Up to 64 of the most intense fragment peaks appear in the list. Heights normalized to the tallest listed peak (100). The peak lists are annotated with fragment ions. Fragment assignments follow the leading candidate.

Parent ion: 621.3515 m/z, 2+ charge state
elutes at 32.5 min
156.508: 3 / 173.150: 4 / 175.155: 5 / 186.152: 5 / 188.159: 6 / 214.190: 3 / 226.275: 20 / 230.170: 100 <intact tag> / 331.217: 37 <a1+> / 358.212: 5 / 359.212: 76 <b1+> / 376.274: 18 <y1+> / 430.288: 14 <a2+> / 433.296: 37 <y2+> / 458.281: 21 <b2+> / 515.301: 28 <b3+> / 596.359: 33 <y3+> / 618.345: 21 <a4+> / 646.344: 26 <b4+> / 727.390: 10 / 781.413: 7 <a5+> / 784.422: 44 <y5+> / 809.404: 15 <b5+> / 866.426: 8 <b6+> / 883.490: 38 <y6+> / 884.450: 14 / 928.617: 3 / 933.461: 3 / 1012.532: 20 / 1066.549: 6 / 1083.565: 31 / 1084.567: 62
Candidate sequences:
1. (tmt)-EVGMYGK(tmt) 99%
PTMs: a TMT 6/10/11-plex tag on the N-terminus and a TMT 6/10/11-plex tag on K7; Molecular formula: C50[13C]8H94N10[15N]2O15S; Theoretical neutral mass: 1240.6891 Da; Intensity explained: 72%; Bonds covered: 6 of 6; Protein: DNA damage-binding protein 1 (DDB1, Q16531); Protein positions: 54-60; Organism: Homo sapiens

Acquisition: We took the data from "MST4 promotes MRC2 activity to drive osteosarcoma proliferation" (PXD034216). The sample analysed here came from Homo sapiens. Recorded for this sample: strain: SaOS-2; material: osteosarcoma cells; tmt mix: MST4 overexpression and empty vector control, three replicates each. Enzyme: trypsin. These are HCD spectra acquired on Orbitrap Fusion.